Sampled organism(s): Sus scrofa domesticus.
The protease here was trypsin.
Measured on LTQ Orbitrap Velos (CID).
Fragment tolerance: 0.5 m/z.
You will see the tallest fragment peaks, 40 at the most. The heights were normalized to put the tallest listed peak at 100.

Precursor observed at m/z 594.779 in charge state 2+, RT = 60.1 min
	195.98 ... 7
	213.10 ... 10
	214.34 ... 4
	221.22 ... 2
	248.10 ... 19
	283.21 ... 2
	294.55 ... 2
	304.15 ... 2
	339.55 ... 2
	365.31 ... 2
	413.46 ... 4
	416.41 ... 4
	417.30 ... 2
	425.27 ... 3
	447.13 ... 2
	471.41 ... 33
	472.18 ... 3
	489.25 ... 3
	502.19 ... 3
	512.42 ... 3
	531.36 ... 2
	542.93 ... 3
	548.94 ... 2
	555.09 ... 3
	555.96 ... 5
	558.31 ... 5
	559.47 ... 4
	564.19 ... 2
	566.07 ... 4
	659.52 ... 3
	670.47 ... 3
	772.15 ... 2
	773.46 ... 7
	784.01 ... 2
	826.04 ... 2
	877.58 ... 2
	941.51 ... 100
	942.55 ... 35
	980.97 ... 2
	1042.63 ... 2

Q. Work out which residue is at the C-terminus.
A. Lysine (K)

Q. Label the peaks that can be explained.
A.
y8 941.51
y8 13C 942.55
y8 2+ 471.41
b2 248.10
y6 773.46
b4 416.41
y2 294.55
b9 1042.63
y3 365.31
b8-H2O 877.58

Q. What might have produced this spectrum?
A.
1) SC(+57.02)PANFFAFK (99%)

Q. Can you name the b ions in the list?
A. b2, b4 and b9.

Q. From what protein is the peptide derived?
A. Actin-associated protein FAM107A (FAM3D, A0A5G2R7E3), residues 59 to 68; number of other genes with the same peptide: 3.

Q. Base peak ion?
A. You are looking at y8 at m/z 941.51, which corresponds to the last 8 residues (PANFFAFK), charge 1+.